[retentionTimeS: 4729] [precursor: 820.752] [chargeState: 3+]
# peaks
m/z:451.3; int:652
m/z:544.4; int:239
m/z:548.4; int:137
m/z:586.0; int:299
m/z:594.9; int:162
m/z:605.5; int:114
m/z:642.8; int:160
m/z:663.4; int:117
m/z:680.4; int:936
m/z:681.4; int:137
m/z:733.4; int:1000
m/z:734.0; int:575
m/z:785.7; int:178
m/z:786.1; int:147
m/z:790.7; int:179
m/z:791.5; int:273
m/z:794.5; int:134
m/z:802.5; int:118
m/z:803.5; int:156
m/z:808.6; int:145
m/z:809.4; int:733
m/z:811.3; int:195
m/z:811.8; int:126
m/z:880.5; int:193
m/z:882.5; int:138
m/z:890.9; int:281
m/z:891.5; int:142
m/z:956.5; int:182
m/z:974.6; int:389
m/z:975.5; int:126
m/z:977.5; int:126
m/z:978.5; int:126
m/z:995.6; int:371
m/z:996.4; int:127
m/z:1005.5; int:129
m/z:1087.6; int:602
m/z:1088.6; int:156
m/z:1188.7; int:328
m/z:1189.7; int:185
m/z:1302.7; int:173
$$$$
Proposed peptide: [+304.2071]-LTYEYLTNYDAENN[+0.9840]K[+304.2071] [70%] / [+304.2071]-LTYEYLTNYDAEN[+0.9840]NK[+304.2071] [30%]
Localization is not certain.
Measured neutral mass: 2459.234 Da
Fragment matches for the first candidate: y1 (451.3), b6(2+) (544.4), y2-H2O (548.4), b7-H2O(2+) (586.0), b7(2+) (594.9), y3-NH3 (663.4), y3 (680.4), y3 iso1 (681.4), b9(2+) (733.4), y4 (809.4), b4 (811.3), y5 (880.5), b12(2+) (890.9), b5-H2O (956.5), b5 (974.6), b5 iso1 (975.5), y6-H2O (977.5), y6 (995.6), y6 iso1 (996.4), b14(2+) (1005.5), b6 (1087.6), b6 iso1 (1088.6), b7 (1188.7), b7 iso1 (1189.7), b8 (1302.7)

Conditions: Species of origin: Streptomyces formicae. Peptides were generated by digestion with trypsin. MS instrument: Orbitrap Eclipse | fragmentation: CID. Fragments were measured at unit resolution, so match them within 0.5 m/z.